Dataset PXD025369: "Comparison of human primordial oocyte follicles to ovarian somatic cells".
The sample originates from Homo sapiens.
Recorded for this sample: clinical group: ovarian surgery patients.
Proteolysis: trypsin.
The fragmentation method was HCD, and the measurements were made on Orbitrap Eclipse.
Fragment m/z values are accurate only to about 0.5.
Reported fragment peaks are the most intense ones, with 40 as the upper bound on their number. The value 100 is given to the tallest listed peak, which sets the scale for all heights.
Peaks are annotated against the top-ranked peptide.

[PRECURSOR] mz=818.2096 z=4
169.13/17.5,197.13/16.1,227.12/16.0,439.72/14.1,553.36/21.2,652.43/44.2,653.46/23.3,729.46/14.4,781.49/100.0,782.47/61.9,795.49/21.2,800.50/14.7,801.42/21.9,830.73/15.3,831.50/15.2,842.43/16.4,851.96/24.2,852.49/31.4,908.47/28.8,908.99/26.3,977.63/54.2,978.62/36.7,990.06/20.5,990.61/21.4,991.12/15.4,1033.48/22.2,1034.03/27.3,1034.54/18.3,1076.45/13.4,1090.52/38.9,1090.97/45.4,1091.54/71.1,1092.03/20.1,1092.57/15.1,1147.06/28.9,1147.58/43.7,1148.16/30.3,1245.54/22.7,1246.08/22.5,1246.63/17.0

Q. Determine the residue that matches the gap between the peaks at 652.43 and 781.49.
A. The distance between the peaks is 129.06, which fits the residue mass of glutamate (E), 129.04.

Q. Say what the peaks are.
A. 729.46 = y6, 842.43 = y7, 795.49 = y13²⁺, 851.96 = y14²⁺, 908.47 = y15²⁺, 990.06 = y16²⁺, 1034.03 = y17²⁺, 1090.97 = y18²⁺, 1147.58 = y19²⁺, 1245.54 = y21²⁺, 830.73 = y21³⁺, 553.36 = b5, 652.43 = b6, 781.49 = b7, 439.72 = b8²⁺, 977.63 = b9, 1076.45 = b19²⁺, 653.46 = b6 iso1, 782.47 = b7 iso1, 978.62 = b9 iso1

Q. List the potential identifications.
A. VRALLVEPVINSYLLAERDLYLENPEIK (confidence 0.99)

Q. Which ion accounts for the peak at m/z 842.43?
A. What appears at m/z 842.43 is y7, namely the last 7 residues (LENPEIK), charge 1+.

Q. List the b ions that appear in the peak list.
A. b5, b6, b7, b8, b9 and b19.

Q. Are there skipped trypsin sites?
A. The peptide has 2, after R2 and R18.

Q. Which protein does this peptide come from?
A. Protein-glutamine gamma-glutamyltransferase 2 (TGM2, P21980), residues 563 to 590.